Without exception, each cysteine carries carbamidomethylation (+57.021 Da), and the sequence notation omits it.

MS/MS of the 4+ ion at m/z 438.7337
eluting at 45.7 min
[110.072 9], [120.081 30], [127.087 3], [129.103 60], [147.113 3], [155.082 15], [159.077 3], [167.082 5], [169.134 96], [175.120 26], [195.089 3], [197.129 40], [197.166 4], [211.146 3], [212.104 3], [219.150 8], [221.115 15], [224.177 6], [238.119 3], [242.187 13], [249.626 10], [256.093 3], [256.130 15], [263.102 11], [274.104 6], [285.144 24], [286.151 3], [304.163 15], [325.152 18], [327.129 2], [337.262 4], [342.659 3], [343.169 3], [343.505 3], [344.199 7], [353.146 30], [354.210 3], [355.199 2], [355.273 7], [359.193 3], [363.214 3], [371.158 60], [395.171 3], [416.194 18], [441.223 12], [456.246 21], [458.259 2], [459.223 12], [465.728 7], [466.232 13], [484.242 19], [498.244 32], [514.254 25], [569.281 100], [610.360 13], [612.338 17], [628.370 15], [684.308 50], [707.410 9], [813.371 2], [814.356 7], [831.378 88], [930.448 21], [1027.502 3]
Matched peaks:
110.07 Imm-H
120.08 Imm-F
127.09 a2
155.08 b2
159.08 internal GT
169.13 internal PV-CO
175.12 y1
195.09 internal GH
197.13 internal PV
211.15 internal IP
221.12 y3^2+
238.12 b3-H2O
242.19 internal LK
249.63 y4^2+
256.09 internal GTD-H2O
256.13 b3
263.10 internal FD
274.10 internal GTD
285.14 y5^2+
286.15 y2-H2O
304.16 y2
342.66 y6^2+
343.17 y9^3+
343.51 y9^3+ isotope
344.20 internal PVF
353.15 b4-H2O
354.21 b7-H2O^2+
355.27 internal LKI
363.21 b7^2+
371.16 b4
395.17 internal AGHE
416.19 y7^2+
441.22 y3
456.25 a5
459.22 internal PVFD
465.73 y8^2+
466.23 b5-H2O
484.24 b5
498.24 y4
514.25 y9^2+
569.28 y5
612.34 b6
684.31 y6
707.41 b7-H2O
813.37 y7-H2O
814.36 y7-NH3
831.38 y7
930.45 y8
1027.50 y9
Matches: {"PGTDLKIPVFDAGHER": "99%"}
Mods: none
Explained intensity: 86%
Bond coverage: 14 of 15
Protein match: DNA methyltransferase 1-associated protein 1 (DMAP1, Q9NPF5)
Order taken from the database: P1-G2

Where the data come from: Species: Homo sapiens. Fragmentation was done with HCD.